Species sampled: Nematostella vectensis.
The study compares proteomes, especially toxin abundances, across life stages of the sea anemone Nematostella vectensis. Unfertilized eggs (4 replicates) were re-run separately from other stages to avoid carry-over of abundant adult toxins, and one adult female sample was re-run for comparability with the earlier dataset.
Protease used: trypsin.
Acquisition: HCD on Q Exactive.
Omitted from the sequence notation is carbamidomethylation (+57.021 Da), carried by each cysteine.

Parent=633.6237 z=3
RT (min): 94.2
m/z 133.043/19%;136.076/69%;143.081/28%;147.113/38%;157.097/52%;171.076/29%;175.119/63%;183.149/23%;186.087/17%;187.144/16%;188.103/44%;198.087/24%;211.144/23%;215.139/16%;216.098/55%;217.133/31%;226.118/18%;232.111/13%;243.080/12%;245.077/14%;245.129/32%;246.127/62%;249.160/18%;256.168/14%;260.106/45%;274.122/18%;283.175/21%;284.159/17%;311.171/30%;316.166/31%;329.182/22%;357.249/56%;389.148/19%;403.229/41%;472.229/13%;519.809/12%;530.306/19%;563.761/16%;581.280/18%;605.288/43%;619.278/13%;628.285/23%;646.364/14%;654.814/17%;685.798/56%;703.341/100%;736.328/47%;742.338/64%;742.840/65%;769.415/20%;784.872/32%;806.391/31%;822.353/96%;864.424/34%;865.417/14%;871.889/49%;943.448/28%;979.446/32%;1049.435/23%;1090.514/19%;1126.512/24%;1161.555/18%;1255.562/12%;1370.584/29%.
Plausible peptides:
* GVVCIDEFDKMSDIDR: confident, 99%
Chemical formula: C79H127N21O29S2
Calculated monoisotopic mass: 1897.8550 Da
Error: -3.0 ppm
Share of listed intensity explained: 40%
Bonds covered: 12 of 15
Neutral mass: 1897.849 Da
Peak labels:
m/z 175.119: y1
m/z 403.229: y3
m/z 605.288: y5
m/z 736.328: y6
m/z 864.424: y7
m/z 979.446: y8
m/z 1126.512: y9
m/z 563.761: y9^2
m/z 1255.562: y10
m/z 628.285: y10^2
m/z 1370.584: y11
m/z 685.798: y11^2
m/z 742.338: y12^2
m/z 822.353: y13^2
m/z 871.889: y14^2
m/z 157.097: b2
m/z 256.168: b3
m/z 619.278: y10-H2O^2
m/z 389.148: internal-CID
m/z 133.043: imm C(cam)
m/z 742.840: y12^2 isotope
Probably mixed in: NTLYPFAFHCTGMPIK/3 at m/z 632.98, with y1 147.113, b2 216.098, b3 329.182, y3 357.249, y7 806.391, y8 943.448, y9 1090.514, y10 1161.555